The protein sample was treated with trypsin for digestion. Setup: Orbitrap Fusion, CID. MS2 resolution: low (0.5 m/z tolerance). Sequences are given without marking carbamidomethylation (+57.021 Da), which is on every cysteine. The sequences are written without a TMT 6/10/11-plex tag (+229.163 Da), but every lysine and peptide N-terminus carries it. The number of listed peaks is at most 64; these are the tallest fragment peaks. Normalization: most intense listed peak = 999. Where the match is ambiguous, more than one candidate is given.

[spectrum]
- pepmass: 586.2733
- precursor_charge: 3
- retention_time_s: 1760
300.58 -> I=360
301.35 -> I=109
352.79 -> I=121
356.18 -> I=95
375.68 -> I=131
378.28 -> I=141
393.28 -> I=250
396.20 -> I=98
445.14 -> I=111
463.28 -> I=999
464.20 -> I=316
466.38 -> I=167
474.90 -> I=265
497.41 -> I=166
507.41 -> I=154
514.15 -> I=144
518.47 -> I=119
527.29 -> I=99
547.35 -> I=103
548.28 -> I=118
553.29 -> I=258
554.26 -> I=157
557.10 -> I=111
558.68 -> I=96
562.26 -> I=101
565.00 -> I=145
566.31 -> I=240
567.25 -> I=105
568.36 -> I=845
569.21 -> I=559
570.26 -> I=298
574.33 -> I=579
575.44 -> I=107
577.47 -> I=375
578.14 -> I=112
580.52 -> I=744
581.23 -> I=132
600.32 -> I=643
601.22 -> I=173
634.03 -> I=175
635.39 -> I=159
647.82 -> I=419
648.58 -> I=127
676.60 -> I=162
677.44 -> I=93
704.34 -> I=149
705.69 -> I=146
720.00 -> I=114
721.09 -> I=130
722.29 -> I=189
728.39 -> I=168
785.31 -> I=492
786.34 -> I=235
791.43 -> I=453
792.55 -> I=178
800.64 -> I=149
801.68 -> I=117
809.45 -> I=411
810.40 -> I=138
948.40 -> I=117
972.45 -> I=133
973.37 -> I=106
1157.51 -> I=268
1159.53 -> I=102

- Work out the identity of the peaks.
  463.28 y5
580.52 p-H2O^3
600.32 y6
785.31 y8
791.43 b7-H2O
647.82 b11^2
809.45 b7
300.58 y6^2
464.20 y5 13C
1157.51 b10
474.90 y9^2
393.28 y8^2
786.34 y8 13C
722.29 b6
792.55 b7-H2O 13C
601.22 y6 13C
728.39 y7
676.60 b12^2
635.39 b5
704.34 b6-H2O
810.40 b7 13C
972.45 b8
721.09 y15^2
518.47 y10^2
548.28 b4
948.40 y9
720.00 b13^2

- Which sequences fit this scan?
  SSGSSSSYGQHGSGSR [almost certain]

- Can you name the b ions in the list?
  b4, b5, b6, b7, b8, b10, b11, b12 and b13.

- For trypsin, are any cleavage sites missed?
  The peptide contains none.

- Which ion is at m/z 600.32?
  Ion: y6. m/z: 600.32. Corresponds to the last 6 residues (HGSGSR), charge 1+.

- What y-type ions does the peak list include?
  y5, y6, y7, y8, y9, y10 and y15.